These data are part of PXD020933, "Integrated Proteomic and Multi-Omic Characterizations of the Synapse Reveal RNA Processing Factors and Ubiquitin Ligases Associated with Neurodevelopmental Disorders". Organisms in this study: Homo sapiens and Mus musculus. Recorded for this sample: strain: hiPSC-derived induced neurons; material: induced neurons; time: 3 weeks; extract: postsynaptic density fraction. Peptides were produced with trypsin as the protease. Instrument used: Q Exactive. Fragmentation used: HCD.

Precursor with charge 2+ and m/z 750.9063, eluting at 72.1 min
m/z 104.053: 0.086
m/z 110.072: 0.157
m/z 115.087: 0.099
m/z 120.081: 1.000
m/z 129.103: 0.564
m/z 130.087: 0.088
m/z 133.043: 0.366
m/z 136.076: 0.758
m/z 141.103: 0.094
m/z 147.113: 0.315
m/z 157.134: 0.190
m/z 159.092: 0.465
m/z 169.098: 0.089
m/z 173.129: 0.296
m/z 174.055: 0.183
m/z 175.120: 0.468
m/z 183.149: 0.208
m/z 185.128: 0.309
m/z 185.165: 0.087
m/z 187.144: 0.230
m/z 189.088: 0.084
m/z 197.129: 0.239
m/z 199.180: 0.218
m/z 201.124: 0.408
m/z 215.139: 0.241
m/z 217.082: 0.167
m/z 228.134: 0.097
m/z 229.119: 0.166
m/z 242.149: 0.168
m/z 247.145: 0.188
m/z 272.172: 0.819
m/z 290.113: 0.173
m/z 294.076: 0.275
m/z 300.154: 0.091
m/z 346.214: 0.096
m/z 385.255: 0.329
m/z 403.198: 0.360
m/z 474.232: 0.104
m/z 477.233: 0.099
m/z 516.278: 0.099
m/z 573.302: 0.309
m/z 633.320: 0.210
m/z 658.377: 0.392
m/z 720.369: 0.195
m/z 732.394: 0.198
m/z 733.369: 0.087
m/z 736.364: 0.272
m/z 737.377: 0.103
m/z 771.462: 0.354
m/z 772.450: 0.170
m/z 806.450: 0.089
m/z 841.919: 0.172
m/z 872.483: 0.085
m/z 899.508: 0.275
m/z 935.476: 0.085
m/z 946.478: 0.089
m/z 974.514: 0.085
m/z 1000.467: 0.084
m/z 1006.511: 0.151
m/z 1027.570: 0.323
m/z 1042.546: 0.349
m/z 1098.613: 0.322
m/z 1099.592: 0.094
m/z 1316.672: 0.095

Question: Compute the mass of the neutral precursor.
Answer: 1499.798 Da, found by subtracting 1.00728 from the m/z and multiplying the difference by 2.

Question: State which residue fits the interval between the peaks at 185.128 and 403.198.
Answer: Peak-to-peak difference 218.070; matches tryptophan (W) with dioxidation, residue mass 218.069.

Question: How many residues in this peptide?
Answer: Residues: 12.

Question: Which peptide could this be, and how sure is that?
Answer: LAW[+31.9898]AQQLC[+57.0215]LLPR [fairly high]

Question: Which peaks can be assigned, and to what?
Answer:
* 175.120 = y1
* 272.172 = y2
* 385.255 = y3
* 658.377 = y5
* 771.462 = y6
* 899.508 = y7
* 1027.570 = y8
* 1098.613 = y9
* 1316.672 = y10
* 185.128 = b2
* 403.198 = b3
* 474.232 = b4
* 157.134 = a2
* 133.043 = C(cam) immonium
* 159.092 = W immonium